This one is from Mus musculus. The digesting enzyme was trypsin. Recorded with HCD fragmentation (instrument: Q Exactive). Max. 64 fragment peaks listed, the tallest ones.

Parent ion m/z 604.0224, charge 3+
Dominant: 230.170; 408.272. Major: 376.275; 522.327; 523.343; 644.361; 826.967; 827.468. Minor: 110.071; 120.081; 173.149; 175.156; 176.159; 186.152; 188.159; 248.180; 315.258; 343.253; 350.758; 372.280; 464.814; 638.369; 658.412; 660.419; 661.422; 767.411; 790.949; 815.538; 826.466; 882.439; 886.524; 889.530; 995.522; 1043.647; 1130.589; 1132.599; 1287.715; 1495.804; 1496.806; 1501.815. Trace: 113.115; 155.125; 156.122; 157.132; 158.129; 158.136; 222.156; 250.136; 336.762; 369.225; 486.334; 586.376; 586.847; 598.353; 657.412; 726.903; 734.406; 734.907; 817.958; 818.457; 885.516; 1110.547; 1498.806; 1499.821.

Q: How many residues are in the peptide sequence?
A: 9 residues.

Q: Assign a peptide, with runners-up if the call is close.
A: [TMT6plex]-LK[TMT6plex]DIDEDFK[TMT6plex] (high)

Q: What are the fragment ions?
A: 230.17 = tag ion | 408.27 = b3++ | 523.34 = y2+ | 522.33 = b5++ | 376.28 = y1+ | 644.36 = b7++ | 767.41 = y4+ | 343.25 = b1+ | 995.52 = y6+ | 882.44 = y5+ | 638.37 = y3+ | 315.26 = a1+ | 120.08 = immonium F | 815.54 = b3+ | 1287.72 = b7+ | 464.81 = b4++ | 350.76 = b2++ | 1043.65 = b5+ | 734.91 = y8++ M+1 | 586.85 = b6++ | 734.41 = y8++ | 586.38 = internal K[TMT6plex]DI | 1110.55 = y7+

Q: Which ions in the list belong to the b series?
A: b1, b2, b3, b4, b5, b6 and b7.

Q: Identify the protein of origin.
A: Atlastin-2 (Atl2, Q6PA06), residues 313 to 321.